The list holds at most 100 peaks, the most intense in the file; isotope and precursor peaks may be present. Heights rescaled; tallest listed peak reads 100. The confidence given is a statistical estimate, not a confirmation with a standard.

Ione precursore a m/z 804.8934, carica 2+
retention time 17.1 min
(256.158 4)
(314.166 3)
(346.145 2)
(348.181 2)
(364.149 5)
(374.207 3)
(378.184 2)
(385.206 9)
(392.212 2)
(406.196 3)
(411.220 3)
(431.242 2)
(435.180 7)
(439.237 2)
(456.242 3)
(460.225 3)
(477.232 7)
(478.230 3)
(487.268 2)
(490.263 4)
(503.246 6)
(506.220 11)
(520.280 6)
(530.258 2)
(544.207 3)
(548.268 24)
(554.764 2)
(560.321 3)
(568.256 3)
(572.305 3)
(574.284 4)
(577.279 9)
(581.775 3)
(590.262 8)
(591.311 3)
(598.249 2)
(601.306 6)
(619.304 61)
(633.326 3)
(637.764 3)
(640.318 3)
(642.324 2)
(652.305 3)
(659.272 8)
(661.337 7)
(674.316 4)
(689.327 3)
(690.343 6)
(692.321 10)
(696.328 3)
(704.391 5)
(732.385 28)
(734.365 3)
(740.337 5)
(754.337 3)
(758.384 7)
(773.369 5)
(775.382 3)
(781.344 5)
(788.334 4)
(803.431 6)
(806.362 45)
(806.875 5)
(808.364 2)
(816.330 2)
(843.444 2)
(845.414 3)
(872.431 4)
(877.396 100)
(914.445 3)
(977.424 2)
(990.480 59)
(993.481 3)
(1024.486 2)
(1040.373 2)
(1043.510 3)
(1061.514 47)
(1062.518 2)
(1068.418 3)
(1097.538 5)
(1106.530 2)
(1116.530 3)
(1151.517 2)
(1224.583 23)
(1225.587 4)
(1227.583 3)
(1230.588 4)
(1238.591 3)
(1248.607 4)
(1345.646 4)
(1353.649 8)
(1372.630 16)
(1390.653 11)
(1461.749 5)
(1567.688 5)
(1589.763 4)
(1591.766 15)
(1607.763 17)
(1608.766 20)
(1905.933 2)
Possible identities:
1. AAIEYAIANDRDSVT | 99%
Formula: C68H109N19O26; Theoretical neutral mass: 1607.7791 Da; Matched intensity: 53%; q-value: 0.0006; Termini: one end was not made by the enzyme; Residues whose order the peaks leave open: A1-E4, A8-N9, D10-D12, V14-T15
Interpreted peaks: y_6 at 692.32 | y_8 at 877.40 | y_9 at 990.48 | y_10 at 1061.51 | y_11 at 1224.58 | b_4 at 385.21 | b_5 at 548.27 | b_6 at 619.30 | b_7 at 732.39 | b_12^2 at 652.31 | b_13 at 1390.65 | y_10-H2O at 1043.51 | b_5-H2O at 530.26 | b_13-H2O at 1372.63 | a_6 at 591.31 | a_7 at 704.39 | internal EYA at 364.15 | internal IEY at 406.20 | internal AIEY at 477.23 | y_10+i at 1062.52 | y_11+i at 1225.59

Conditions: Digestion enzyme: trypsin. Measurements were performed with timsTOF Pro as the instrument.